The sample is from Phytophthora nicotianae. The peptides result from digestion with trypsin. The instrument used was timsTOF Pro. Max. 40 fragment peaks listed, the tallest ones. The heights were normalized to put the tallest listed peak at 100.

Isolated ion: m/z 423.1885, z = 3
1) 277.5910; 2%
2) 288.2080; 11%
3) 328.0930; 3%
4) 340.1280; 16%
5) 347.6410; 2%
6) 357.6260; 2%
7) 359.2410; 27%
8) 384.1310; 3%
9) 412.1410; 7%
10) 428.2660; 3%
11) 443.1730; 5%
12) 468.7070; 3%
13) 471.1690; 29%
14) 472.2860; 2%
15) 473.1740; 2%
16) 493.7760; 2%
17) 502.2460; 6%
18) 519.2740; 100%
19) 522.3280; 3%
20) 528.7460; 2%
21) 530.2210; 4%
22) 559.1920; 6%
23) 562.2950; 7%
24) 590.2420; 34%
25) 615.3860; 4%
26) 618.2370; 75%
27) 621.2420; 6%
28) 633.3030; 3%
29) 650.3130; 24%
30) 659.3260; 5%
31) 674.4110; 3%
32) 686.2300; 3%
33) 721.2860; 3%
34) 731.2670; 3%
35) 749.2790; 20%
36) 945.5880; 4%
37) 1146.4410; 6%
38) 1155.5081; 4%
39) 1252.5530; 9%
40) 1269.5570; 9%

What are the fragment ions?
{"288.2080": "y2", "359.2410": "y3", "519.2740": "y4", "650.3130": "y5", "340.1280": "b3", "471.1690": "b4", "618.2370": "b5", "749.2790": "b6", "502.2460": "y4-NH3", "731.2670": "b6-H2O", "443.1730": "a4", "590.2420": "a5", "721.2860": "a6"}

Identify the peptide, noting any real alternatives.
SHDMFMC[+57.0215]ALR
Conf.: 0.99